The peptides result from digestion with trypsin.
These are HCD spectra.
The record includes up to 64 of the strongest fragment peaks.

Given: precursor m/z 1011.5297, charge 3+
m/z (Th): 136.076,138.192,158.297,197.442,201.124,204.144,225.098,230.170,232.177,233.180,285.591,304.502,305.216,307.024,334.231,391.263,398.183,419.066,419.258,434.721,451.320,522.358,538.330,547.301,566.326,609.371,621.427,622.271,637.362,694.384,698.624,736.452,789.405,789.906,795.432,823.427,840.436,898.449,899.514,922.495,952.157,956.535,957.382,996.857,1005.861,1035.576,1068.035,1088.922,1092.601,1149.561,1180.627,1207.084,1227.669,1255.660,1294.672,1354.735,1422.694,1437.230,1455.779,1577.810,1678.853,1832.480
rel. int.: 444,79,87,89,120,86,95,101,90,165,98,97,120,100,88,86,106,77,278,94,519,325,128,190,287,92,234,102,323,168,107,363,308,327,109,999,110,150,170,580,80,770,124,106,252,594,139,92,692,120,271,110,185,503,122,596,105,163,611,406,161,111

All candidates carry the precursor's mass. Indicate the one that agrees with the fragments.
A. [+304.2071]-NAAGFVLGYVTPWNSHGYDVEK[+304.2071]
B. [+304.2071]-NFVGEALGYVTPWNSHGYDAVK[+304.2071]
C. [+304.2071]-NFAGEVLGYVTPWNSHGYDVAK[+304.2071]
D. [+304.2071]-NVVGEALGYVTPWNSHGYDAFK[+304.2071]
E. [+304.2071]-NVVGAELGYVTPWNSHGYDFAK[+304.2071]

C, namely [+304.2071]-NFAGEVLGYVTPWNSHGYDVAK[+304.2071]. How many b and y ions match? 2 for A, 19 for B, 23 for C, 2 for D and 3 for E.

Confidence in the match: 99%
Fragment assignments: 136.076 is Imm-Y, 201.124 is int(VT), 225.098 is int(SH), 305.216 is tag ion, 391.263 is a1+, 398.183 is int(PWN), 419.258 is b1+, 451.320 is y1+, 522.358 is y2+, 538.330 is a2+, 547.301 is y7++, 566.326 is b2+, 609.371 is a3+, 621.427 is y3+, 622.271 is int(PWNSH), 637.362 is b3+, 694.384 is b4+, 736.452 is y4+, 789.405 is y11++, 789.906 is y11++ 13C, 795.432 is a5+, 823.427 is b5+, 899.514 is y5+, 922.495 is b6+, 956.535 is y6+, 1005.861 is parent-NH3+++, 1035.576 is b7+, 1092.601 is b8+, 1180.627 is y8+, 1227.669 is a9+, 1255.660 is b9+, 1294.672 is y9+, 1354.735 is b10+, 1455.779 is b11+, 1577.810 is y11+, 1678.853 is y12+